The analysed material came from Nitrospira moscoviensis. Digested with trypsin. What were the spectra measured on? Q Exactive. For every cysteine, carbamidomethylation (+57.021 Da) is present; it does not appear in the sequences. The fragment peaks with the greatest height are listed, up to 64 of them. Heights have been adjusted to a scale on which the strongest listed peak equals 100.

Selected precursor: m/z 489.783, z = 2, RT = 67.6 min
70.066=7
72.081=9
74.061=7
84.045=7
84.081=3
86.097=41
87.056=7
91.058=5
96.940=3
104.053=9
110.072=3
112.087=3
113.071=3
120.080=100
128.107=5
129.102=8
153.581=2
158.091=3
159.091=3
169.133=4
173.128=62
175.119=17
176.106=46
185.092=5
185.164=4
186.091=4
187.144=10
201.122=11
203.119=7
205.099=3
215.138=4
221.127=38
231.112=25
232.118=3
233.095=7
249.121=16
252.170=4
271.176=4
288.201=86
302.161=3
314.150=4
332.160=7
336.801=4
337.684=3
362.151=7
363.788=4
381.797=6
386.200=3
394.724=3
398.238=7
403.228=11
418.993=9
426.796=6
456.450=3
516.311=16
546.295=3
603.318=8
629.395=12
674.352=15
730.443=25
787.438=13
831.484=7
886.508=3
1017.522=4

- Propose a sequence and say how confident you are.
  FTTLLDLR
Confidence: 0.99

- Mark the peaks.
  74.06 [T immonium] | 86.10 [L/I immonium] | 112.09 [R-NH3 immonium] | 120.08 [F immonium] | 158.09 [y1-NH3] | 175.12 [y1] | 187.14 [int. TL-CO] | 215.14 [int. TL] | 221.13 [a2] | 231.11 [b2-H2O] | 232.12 [b2-H2O isotope] | 249.12 [b2] | 271.18 [y2-NH3] | 288.20 [y2] | 332.16 [b3-H2O] | 386.20 [y3-NH3] | 403.23 [y3] | 516.31 [y4] | 629.40 [y5] | 730.44 [y6] | 831.48 [y7]
Looks chimeric with: SIFTMVLAGGKGER/3 at m/z 489.26, with 201.12 [b2] | 546.30 [y5] | 603.32 [y6] | 674.35 [y7] | 787.44 [y8] | 886.51 [y9]